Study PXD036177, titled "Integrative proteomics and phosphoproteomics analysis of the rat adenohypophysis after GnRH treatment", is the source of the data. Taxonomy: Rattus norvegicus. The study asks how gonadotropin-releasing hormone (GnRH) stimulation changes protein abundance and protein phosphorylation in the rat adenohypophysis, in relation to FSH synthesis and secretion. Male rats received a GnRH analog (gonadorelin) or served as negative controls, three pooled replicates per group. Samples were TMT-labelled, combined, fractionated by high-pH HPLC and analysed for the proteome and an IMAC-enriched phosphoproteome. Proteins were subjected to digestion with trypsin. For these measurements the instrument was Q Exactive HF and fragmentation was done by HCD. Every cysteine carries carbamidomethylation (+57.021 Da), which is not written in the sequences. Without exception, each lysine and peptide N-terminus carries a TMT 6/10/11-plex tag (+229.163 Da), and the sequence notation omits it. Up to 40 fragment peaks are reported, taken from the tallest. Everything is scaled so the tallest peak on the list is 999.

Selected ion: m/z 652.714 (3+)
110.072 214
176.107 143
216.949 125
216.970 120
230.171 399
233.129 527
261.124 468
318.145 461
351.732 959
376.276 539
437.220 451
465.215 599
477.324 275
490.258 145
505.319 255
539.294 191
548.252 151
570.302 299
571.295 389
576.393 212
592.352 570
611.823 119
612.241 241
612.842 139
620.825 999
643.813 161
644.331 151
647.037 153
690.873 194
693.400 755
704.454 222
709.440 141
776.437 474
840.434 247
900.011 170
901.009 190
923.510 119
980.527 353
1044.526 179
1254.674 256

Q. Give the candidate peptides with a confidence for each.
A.
1. KN(deam)YCNIQVTK (confident, 99%)

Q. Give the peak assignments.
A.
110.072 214 ?
176.107 143 ?
216.949 125 ?
216.970 120 ?
230.171 399 intact tag
233.129 527 ?
261.124 468 ?
318.145 461 ?
351.732 959 b2++
376.276 539 y1+
437.220 451 ?
465.215 599 ?
477.324 275 y2+
490.258 145 ?
505.319 255 ?
539.294 191 ?
548.252 151 ?
570.302 299 b5++
571.295 389 ?
576.393 212 y3+
592.352 570 ?
611.823 119 ?
612.241 241 ?
612.842 139 ?
620.825 999 ?
643.813 161 ?
644.331 151 ?
647.037 153 precursor-NH3+++
690.873 194 b7++
693.400 755 ?
704.454 222 y4+
709.440 141 ?
776.437 474 ?
840.434 247 ?
900.011 170 ?
901.009 190 ?
923.510 119 ?
980.527 353 ?
1044.526 179 ?
1254.674 256 y8+

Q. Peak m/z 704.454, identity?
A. The ion y4+ accounts for m/z 704.454: the last 4 residues (QVTK), charge 1+.

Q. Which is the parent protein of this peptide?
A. Coatomer subunit delta (Arcn1, Q66H80), residues 476 to 485.

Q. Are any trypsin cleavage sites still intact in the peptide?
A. It contains 1, located after K1.

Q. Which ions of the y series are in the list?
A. y1, y2, y3, y4 and y8.